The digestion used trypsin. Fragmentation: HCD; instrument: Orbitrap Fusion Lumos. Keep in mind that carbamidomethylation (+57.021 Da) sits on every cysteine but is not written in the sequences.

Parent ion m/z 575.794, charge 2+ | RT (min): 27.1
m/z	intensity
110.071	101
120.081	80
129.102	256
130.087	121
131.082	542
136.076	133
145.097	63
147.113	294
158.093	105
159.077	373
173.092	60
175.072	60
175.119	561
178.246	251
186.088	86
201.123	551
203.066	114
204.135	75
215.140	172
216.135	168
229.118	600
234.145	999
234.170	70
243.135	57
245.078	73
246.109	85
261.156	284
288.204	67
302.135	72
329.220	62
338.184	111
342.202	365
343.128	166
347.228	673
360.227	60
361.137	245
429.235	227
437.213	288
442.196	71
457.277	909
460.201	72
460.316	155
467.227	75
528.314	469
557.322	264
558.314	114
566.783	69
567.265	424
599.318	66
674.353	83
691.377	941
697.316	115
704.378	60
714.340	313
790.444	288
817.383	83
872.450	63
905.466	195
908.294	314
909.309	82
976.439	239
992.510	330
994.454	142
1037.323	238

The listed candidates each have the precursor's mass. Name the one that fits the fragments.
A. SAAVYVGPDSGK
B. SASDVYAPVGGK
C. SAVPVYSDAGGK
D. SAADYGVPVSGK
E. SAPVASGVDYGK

SASDVYAPVGGK (B).

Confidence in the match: 0.99
What each peak is:
- y1-H2O+, 129.102
- y1-NH3+, 130.087
- a2+, 131.082
- imm Y, 136.076
- y1+, 147.113
- b2+, 159.077
- y2+, 204.135
- b3+, 246.109
- y3+, 261.156
- internal-SDV, 302.135
- b4-H2O+, 343.128
- y4+, 360.227
- b4+, 361.137
- b5-H2O+, 442.196
- y5+, 457.277
- b5+, 460.201
- y6+, 528.314
- prec-H2O++, 566.783
- y7-NH3+, 674.353
- y7+, 691.377
- y8+, 790.444
- y9+, 905.466
- y10+, 992.510